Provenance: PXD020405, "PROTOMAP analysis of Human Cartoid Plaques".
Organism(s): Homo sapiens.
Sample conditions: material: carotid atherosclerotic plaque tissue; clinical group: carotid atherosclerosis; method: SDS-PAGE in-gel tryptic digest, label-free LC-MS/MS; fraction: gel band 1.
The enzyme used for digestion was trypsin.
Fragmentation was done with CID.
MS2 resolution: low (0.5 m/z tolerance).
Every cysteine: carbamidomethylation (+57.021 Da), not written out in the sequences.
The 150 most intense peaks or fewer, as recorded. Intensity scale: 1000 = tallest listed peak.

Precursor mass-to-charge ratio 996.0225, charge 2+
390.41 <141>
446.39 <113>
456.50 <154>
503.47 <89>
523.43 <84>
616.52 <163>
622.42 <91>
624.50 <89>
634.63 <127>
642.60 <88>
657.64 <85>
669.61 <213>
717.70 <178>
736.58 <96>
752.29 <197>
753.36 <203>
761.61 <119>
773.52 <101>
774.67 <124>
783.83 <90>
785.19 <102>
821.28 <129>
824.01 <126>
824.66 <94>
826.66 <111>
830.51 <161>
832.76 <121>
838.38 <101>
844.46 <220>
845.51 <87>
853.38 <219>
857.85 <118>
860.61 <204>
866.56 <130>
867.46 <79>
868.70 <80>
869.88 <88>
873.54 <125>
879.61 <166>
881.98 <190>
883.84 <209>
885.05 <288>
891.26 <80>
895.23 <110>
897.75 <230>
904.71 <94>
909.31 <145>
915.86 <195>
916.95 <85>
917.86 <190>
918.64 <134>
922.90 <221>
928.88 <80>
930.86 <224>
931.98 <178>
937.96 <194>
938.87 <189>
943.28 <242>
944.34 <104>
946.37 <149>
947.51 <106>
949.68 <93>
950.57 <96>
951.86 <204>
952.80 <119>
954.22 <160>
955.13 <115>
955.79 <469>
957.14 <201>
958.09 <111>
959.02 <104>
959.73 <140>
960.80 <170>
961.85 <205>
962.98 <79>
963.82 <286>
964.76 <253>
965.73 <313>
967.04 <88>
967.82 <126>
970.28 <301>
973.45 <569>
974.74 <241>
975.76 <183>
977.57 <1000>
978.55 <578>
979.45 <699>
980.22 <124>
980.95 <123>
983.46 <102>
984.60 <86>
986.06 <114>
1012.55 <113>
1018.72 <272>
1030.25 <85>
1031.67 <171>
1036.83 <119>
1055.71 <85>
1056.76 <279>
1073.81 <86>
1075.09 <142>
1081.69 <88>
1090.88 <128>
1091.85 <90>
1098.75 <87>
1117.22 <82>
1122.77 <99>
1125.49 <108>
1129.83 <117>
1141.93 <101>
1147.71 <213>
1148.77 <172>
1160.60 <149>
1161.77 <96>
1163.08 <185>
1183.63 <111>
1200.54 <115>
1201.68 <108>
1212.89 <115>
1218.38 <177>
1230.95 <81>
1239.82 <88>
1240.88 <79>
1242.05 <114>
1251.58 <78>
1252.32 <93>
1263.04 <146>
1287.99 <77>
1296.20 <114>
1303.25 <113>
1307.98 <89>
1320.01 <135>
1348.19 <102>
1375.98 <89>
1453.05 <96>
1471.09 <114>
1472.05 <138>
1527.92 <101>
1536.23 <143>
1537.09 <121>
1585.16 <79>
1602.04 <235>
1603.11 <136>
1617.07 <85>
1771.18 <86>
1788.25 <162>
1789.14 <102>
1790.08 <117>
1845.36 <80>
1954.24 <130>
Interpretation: unassigned
Neutral mass: 1990.030 Da